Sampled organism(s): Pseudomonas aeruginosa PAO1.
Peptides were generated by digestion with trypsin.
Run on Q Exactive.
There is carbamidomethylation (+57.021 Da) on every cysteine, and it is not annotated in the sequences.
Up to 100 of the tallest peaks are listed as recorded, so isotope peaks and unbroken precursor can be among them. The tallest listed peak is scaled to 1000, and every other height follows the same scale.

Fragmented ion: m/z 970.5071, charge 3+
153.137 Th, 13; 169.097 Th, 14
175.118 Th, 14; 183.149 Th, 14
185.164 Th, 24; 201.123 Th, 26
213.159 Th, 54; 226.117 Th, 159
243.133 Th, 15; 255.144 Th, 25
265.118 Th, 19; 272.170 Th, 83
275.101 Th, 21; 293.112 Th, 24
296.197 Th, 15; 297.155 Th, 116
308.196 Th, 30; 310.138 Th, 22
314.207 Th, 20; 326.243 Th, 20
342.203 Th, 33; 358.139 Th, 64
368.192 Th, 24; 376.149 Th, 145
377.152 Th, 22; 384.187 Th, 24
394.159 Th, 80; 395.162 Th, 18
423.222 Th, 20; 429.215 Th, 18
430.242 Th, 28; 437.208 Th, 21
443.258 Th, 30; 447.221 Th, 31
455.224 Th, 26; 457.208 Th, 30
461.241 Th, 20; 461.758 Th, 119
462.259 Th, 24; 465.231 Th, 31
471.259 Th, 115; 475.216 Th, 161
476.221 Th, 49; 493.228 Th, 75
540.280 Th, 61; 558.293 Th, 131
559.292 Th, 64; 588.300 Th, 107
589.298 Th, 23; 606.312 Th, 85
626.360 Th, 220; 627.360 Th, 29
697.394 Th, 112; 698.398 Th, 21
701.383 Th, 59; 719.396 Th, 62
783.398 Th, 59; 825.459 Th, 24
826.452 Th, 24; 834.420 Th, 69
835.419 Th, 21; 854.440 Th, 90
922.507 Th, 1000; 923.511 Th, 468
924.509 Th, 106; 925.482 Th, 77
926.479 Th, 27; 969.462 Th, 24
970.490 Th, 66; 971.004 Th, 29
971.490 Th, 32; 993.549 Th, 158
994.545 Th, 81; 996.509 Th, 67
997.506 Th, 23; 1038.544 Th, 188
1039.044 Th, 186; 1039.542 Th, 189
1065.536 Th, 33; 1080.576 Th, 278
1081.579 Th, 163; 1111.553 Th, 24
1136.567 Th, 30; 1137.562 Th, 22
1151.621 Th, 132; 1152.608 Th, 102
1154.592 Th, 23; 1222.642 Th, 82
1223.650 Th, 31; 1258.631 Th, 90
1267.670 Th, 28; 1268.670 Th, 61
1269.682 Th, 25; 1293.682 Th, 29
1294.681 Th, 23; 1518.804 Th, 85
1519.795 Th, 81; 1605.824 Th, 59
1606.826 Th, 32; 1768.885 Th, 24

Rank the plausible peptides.
EYTVLLDPPLYSPQAAASAPQAPVSAPR
Probability correct: 99%

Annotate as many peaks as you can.
m/z 169.10: internal AP
m/z 175.12: y1
m/z 185.16: internal VL-CO
m/z 201.12: internal TV
m/z 213.16: internal VL
m/z 226.12: internal PQ
m/z 255.14: y2-NH3
m/z 265.12: a2
m/z 272.17: y2
m/z 275.10: b2-H2O
m/z 293.11: b2
m/z 296.20: internal TVL-H2O
m/z 297.16: internal PQA
m/z 308.20: internal PPL
m/z 310.14: internal DPP
m/z 314.21: internal TVL
m/z 326.24: internal VLL
m/z 342.20: internal LLD
m/z 368.19: internal PQAA
m/z 376.15: b3-H2O
m/z 377.15: b3-H2O isotope
m/z 384.19: internal SPQA
m/z 394.16: b3
m/z 395.16: b3 isotope
m/z 423.22: internal LDPP
m/z 430.24: y4
m/z 461.24: internal PLYS
m/z 461.76: y9++
m/z 462.26: y9++ isotope
m/z 465.23: a4
m/z 471.26: internal PPLY
m/z 475.22: b4-H2O
m/z 476.22: b4-H2O isotope
m/z 493.23: b4
m/z 558.29: internal PPLYS
m/z 559.29: internal PPLYS isotope
m/z 588.30: b5-H2O
m/z 589.30: b5-H2O isotope
m/z 606.31: b5
m/z 626.36: y6
m/z 627.36: y6 isotope
m/z 697.39: y7
m/z 698.40: y7 isotope
m/z 701.38: b6-H2O
m/z 719.40: b6
m/z 825.46: y8
m/z 834.42: b7
m/z 835.42: b7 isotope
m/z 922.51: y9
m/z 923.51: y9 isotope
m/z 924.51: y9 2nd isotope
m/z 993.55: y10
m/z 994.55: y10 isotope
m/z 1038.54: y21++
m/z 1039.04: y21++ isotope
m/z 1039.54: y21++ 2nd isotope
m/z 1080.58: y11
m/z 1081.58: y11 isotope
m/z 1151.62: y12
m/z 1152.61: y23++
m/z 1222.64: y13
m/z 1223.65: y13 isotope
m/z 1293.68: y14
m/z 1294.68: y14 isotope
m/z 1518.80: y16
m/z 1519.80: y16 isotope
m/z 1605.82: y17
m/z 1606.83: y17 isotope
m/z 1768.89: y18

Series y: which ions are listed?
y1, y2, y4, y6, y7, y8, y9, y10, y11, y12, y13, y14, y16, y17, y18, y21 and y23.

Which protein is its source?
Motility hub protein FimV (fimV, Q9HZA6), residues 124 to 151.